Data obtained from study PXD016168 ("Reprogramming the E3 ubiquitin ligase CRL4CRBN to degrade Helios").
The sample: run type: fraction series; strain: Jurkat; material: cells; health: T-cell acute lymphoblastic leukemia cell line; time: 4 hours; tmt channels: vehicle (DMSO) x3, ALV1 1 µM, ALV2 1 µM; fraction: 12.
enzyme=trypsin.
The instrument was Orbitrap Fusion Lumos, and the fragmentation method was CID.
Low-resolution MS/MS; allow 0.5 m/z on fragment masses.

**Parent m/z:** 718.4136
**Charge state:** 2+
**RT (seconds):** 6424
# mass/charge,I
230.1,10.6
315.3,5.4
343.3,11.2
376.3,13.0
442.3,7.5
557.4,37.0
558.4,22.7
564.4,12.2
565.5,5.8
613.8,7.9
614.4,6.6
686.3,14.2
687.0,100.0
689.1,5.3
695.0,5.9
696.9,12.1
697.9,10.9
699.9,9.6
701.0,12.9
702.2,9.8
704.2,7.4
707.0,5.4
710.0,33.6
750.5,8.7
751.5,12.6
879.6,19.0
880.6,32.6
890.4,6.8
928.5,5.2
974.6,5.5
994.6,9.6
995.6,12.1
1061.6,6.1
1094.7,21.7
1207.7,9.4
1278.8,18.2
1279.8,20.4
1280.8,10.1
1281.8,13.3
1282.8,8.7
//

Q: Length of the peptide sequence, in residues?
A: The peptide is 8 residues long.

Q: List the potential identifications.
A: [TMT6plex]-LVDEWTSK[TMT6plex]
ID confidence: very strong
Also possible: none in contention

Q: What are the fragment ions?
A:
557.4	b3
879.6	y5
376.3	y1
564.4	y3
343.3	b1
994.6	y6
750.5	y4
442.3	b2
565.5	y3 isotope
315.3	a1

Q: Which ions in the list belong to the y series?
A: y1, y3, y4, y5 and y6.

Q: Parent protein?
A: Serine/threonine-protein kinase WNK2 (WNK2, Q9Y3S1), residues 2165 to 2172.